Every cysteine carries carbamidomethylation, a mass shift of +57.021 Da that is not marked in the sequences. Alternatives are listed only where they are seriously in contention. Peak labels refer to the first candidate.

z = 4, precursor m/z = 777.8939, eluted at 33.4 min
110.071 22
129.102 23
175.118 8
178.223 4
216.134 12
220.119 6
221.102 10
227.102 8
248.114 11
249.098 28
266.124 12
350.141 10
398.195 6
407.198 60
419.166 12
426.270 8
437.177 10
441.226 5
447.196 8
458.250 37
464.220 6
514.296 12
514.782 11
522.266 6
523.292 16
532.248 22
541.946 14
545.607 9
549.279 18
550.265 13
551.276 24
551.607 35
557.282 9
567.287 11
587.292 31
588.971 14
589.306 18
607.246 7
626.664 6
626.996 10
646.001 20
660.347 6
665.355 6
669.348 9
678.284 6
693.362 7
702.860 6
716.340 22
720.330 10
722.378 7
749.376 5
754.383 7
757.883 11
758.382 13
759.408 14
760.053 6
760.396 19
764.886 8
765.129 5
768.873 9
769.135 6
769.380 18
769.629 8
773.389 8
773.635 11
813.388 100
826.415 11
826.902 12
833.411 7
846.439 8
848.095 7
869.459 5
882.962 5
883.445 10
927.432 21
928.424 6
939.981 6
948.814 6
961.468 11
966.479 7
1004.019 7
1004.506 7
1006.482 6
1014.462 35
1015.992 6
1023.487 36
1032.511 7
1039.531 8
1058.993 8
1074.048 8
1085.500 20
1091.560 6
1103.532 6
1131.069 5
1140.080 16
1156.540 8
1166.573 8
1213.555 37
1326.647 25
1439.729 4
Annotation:
175.118 → y1+
458.250 → y3+
587.292 → y4+
716.340 → y5+
813.388 → y6+
407.198 → y6++
927.432 → y7+
464.220 → y7++
1014.462 → y8+
1085.500 → y9+
1156.540 → y10+
1213.555 → y11+
1326.647 → y12+
1439.729 → y13+
1023.487 → y18++
1058.993 → y19++
1166.573 → y21++
848.095 → y23+++
266.124 → b2+
567.287 → b5+
557.282 → b15+++
1091.560 → b21++
441.226 → y3-NH3+
398.195 → y6-H2O++
248.114 → b2-H2O+
249.098 → b2-NH3+
350.141 → b3-NH3+
437.177 → b4-NH3+
549.279 → b5-H2O+
550.265 → b5-NH3+
759.408 → b7-H2O+
760.396 → b7-NH3+
846.439 → b8-H2O+
523.292 → b10-H2O++
693.362 → b13-H2O++
757.883 → b14-H2O++
758.382 → b14-NH3++
826.415 → b15-H2O++
826.902 → b15-NH3++
882.962 → b16-H2O++
883.445 → b16-NH3++
939.981 → b17-NH3++
1004.019 → b19-NH3++
1039.531 → b20-NH3++
1140.080 → b22-NH3++
773.389 → precursor-H2O++++
773.635 → precursor-NH3++++
216.134 → int SK
227.102 → int PE
426.270 → int PLSK
607.246 → int PENEH
720.330 → int PENEHL
110.071 → immonium H
928.424 → y7+ M+1
1004.506 → b19-NH3++ M+1
Shortlist:
* QHTSLPLSKAPENEHLLGAASNPEEPWR - 99%
Modified residues: none
Chemical formula: C136H210N40O44
Theoretical neutral mass: 3107.5425 Da
Precursor mass error: +1.3 ppm
Share of listed intensity explained: 66%
Bond coverage: 17 of 27
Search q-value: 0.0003
Peptide ends: one end was not made by the enzyme

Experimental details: Synthetic tryptic peptide pools, 1 h LC gradient, Orbitrap Fusion Lumos, DDA with HCD, ion trap CID, ETD fragmentation methods. Sample details: run type: standard; material: synthetic tryptic peptide pool. How were the ions fragmented? By HCD. Origin: chemical peptide synthesis.